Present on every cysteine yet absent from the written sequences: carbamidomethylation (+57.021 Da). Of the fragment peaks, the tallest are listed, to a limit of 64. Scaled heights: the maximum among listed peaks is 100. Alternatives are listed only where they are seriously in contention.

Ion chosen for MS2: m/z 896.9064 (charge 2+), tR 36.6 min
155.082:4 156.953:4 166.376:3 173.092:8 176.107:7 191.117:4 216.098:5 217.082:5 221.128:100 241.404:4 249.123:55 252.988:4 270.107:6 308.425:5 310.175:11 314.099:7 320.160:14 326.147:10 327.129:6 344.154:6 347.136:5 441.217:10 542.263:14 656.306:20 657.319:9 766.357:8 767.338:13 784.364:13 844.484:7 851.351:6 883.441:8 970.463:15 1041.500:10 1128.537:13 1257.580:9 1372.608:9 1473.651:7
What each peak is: y2 310.175, y3 441.217, y4 542.263, y5 656.306, y6 784.364, y7 883.441, y8 970.463, y9 1041.500, y10 1128.537, y11 1257.580, y12 1372.608, y13 1473.651, b2 249.123, b3 320.160, y6-H2O 766.357, y6-NH3 767.338, a2 221.128, int. AT-H2O 155.082, int. AT 173.092, int. NT 216.098, int. TD 217.082, int. QNT-H2O 326.147, int. QNT 344.154, int. NTM 347.136
Hits:
- TFATDESASVQNTMYK	99%
Modifications: none; Molecular formula: C76H117N19O29S; Theoretical neutral mass: 1791.7985 Da; Mass error: -0.2 ppm; Explained intensity: 84%; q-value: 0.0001; From protein: Uricase (MMYC01_203318, A0A175W841); Taxon: Madurella mycetomatis; Neutral mass: 1791.798 Da

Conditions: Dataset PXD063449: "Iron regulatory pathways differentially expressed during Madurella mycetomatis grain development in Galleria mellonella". Sample source (organism): Madurella mycetomatis. The sample: strain: MM55; material: mycelia; treatment: iron limitation; time: 7 days; medium: iron-deplete yeast nitrogen base with glucose and glutamine, pH 6.5; extract: SDS lysate, FASP tryptic digest. Digestion protease: trypsin. Fragmentation by HCD; spectra measured on Q Exactive.